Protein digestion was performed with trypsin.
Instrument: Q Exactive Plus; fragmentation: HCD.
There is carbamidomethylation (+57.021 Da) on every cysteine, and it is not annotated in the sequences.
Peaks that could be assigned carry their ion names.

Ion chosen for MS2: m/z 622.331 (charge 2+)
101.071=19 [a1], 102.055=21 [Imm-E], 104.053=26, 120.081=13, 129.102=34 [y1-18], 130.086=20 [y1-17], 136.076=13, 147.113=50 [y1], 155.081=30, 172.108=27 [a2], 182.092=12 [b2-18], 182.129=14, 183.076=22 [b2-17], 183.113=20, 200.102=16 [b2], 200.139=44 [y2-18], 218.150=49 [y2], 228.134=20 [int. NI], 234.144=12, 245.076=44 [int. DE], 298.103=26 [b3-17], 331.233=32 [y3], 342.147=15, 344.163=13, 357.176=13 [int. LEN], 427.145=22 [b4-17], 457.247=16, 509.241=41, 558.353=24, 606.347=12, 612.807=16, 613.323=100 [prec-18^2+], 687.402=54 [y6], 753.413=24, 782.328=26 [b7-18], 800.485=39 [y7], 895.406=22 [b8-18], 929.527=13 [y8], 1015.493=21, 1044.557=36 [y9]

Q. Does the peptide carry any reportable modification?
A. None to report.

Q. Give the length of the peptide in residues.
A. 11 residues in total.

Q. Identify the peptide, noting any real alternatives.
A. QADELENILAK (high, 99%)

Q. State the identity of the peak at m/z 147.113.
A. m/z 147.113, ion y1, the last residue (K), charge 1+.

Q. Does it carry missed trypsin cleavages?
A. No site was missed.

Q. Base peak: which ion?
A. m/z 613.323 is prec-18^2+: the whole peptide after loss of water.

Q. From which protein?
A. Actin-related protein 2/3 complex subunit 4 (AXG93_669s1140, A0A176WCJ6), residues 79 to 89; number of other genes with the same peptide: 1.